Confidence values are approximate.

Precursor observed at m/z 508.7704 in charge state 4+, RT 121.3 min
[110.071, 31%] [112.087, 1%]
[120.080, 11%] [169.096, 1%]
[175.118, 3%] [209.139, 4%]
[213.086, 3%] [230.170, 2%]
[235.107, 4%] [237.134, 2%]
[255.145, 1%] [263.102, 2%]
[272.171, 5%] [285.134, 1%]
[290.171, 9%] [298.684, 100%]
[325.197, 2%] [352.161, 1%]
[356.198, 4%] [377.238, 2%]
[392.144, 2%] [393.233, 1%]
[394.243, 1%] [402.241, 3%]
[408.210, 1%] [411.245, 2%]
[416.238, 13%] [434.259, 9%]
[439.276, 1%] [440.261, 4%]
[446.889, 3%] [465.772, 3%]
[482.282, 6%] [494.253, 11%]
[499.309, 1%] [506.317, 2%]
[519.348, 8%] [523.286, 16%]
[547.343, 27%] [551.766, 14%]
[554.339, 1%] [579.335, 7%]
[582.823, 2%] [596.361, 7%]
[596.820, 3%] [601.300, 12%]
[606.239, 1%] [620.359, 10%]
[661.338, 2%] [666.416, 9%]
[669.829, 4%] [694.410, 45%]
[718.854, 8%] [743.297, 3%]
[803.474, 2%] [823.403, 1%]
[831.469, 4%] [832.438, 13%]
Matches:
  [TMT6plex]-FGLFHVDFEDPARPR [0.99]
Modified residues: a TMT 6/10/11-plex tag on the N-terminus
Molecular formula: C92[13C]4H139N24[15N]O24
Calculated monoisotopic mass: 2031.0529 Da
Precursor mass error: -0.2 ppm
Intensity explained: 90%
Cleavages seen: 13 of 14
Protein match: Glucosylceramidase beta 3 (gene/pseudogene) (GBA3, A0ABI7ZG03)
Protein positions: 433-447
Order taken from the database: A12-R13
Ions assigned: imm(H) 110.071, imm(R-NH3) 112.087, imm(F) 120.080, PA internal 169.096, y1 175.118, HV-CO internal 209.139, DP internal 213.086, tag ion 230.170, DF-CO internal 235.107, HV internal 237.134, y2-NH3 255.145, DF internal 263.102, y2 272.171, FH internal 285.134, y5-NH3 2+ 290.171, y5 2+ 298.684, PAR internal 325.197, HVD internal 352.161, y6 2+ 356.198, b1 377.238, DFE internal 392.144, y3-NH3 411.245, b5 2+ 416.238, b2 434.259, y11 3+ 446.889, b6 2+ 465.772, y4-NH3 482.282, y8 2+ 494.253, y4 499.309, a3 519.348, b7 2+ 523.286, b3 547.343, y9 2+ 551.766, y5-NH3 579.335, y5 596.361, b8 2+ 596.820, y10 2+ 601.300, b9 2+ 661.338, a4 666.416, y11 2+ 669.829, b4 694.410, b10 2+ 718.854, a5 803.474, y7-NH3 823.403, b5 831.469

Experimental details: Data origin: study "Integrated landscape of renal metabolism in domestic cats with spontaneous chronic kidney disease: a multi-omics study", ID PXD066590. Sample species: Felis catus. The sample: material: kidney cortex. The proteins were cleaved with trypsin. What were the spectra measured on? Orbitrap Fusion Lumos.